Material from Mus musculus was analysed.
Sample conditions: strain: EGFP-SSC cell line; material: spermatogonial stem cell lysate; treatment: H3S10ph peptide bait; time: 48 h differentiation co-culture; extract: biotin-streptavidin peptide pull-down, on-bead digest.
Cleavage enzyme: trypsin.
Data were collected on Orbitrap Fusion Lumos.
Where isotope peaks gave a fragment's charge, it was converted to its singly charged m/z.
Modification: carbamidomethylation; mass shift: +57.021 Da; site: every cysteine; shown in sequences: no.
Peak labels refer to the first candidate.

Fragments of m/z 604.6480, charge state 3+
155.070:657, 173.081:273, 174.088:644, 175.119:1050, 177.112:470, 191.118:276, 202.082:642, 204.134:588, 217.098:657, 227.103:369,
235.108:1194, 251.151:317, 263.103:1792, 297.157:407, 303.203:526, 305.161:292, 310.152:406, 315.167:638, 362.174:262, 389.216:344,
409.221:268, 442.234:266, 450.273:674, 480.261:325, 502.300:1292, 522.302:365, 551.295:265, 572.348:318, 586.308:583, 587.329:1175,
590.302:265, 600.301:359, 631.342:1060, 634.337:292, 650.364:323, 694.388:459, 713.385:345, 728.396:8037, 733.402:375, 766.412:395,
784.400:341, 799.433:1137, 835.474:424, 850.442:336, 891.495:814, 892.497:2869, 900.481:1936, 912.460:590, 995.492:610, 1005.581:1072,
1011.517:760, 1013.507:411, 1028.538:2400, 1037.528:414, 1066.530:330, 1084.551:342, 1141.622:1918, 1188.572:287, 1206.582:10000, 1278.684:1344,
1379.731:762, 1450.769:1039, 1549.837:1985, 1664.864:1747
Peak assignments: y1 = 175.12, internal PE = 227.10, a2 = 235.11, internal HL = 251.15, b2 = 263.10, internal ATH = 310.15, b3 = 362.17, y3 = 389.22, internal VATH = 409.22, y8-NH3^2 = 442.23, internal THLQ = 480.26, y4 = 502.30, y5 = 631.34, y6 = 728.40, y14-H2O^2 = 766.41, b7 = 784.40, y7 = 799.43, y8 = 900.48, b8 = 912.46, b9-H2O = 995.49, y9-NH3 = 1011.52, b9 = 1013.51, y9 = 1028.54, b10-H2O = 1066.53, b10 = 1084.55, y10 = 1141.62, y11 = 1278.68, y12 = 1379.73, y13 = 1450.77, y14 = 1549.84, y15 = 1664.86
Best match: FDVATHLQTAPELVDR (high)
Mods: none
Monoisotopic mass: 1810.9214 Da
Bonds covered: 14 of 15
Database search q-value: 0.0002
From protein: Probable U3 small nucleolar RNA-associated protein 11 (Utp11, Q9CZJ1)
Residues: 149-164
Protein's organism: Mus musculus
Precursor neutral mass: 1810.922 Da
Order not shown by the fragments: V14-D15